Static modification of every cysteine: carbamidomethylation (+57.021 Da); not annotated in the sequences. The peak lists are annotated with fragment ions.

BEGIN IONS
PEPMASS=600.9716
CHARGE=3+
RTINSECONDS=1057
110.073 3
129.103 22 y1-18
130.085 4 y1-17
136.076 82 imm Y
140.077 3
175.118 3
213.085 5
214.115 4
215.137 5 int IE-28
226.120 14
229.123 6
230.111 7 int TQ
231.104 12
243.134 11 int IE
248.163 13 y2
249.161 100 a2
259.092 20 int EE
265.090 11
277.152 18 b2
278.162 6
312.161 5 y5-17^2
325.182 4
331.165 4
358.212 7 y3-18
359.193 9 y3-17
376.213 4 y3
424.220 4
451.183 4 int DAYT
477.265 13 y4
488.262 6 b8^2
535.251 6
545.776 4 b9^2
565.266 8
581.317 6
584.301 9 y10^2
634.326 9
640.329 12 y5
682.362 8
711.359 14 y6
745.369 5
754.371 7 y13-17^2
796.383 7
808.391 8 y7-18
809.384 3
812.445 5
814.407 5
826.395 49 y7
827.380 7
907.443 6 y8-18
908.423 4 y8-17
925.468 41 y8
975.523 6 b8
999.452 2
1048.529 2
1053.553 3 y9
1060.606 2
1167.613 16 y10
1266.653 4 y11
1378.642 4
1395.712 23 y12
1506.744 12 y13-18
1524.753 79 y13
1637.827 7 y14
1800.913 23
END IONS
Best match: YIEEVNKVDAYTQTK
Estimated probability: 99%
PTMs: none
Formula: C80H125N19O28
Monoisotopic mass: 1799.8941 Da
Matched intensity: 78%
Bond coverage: 13 of 14
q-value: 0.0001
Measured neutral mass: 1799.893 Da
Order not fixed by the main ion series: T14-K15

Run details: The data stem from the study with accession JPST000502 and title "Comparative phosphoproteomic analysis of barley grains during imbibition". The sample: organism: Hordeum vulgare; strain: Golden Promise; material: embryo; extract: phosphopeptide enrichment (HAMMOC, titania). The protease used was trypsin. Source instrument: TripleTOF 5600.